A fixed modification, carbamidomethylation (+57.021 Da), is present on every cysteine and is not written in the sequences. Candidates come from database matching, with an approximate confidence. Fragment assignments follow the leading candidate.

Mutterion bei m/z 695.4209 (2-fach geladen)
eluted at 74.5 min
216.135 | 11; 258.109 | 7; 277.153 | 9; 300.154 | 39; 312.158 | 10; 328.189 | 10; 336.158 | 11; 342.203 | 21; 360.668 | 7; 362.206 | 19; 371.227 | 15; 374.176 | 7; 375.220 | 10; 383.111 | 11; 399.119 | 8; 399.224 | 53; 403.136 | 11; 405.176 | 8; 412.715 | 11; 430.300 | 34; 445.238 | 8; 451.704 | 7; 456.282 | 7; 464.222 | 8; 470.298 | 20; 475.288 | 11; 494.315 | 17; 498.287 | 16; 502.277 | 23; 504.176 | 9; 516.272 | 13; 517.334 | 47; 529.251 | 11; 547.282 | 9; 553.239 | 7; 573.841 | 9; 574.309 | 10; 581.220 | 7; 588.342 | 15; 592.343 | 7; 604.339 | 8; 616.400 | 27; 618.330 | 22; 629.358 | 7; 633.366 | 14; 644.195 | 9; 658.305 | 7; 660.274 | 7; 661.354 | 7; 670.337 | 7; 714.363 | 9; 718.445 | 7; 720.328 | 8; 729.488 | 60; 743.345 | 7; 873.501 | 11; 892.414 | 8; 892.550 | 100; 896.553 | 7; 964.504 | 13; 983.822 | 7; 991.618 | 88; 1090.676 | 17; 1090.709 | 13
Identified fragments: 277.153 (internal YI), 300.154 (b3), 342.203 (internal LEV), 362.206 (internal VVY), 371.227 (a4), 399.224 (b4), 430.300 (y4), 470.298 (a5), 475.288 (internal VVYI), 498.287 (b5), 517.334 (y5), 616.400 (y6), 661.354 (b6), 729.488 (y7), 873.501 (b8), 892.550 (y8), 991.618 (y9), 1090.676 (y10)
Top candidate: GLEVVYIVSGLLK
ID confidence: secure
PTMs: none; Mass error: -0.5 ppm; Share of listed intensity explained: 57%; Bonds covered: 7 of 12; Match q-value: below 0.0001; Order not shown by the fragments: G1-E3, G10-K13

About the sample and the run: The sample was taken from Arabidopsis thaliana. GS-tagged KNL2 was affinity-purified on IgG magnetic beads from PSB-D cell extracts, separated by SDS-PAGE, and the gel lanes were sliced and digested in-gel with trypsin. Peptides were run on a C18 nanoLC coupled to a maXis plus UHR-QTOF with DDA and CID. The sample: extract: IgG bead affinity purification, in-gel tryptic digest. Enzymatic digestion was performed using trypsin. Acquired on maXis.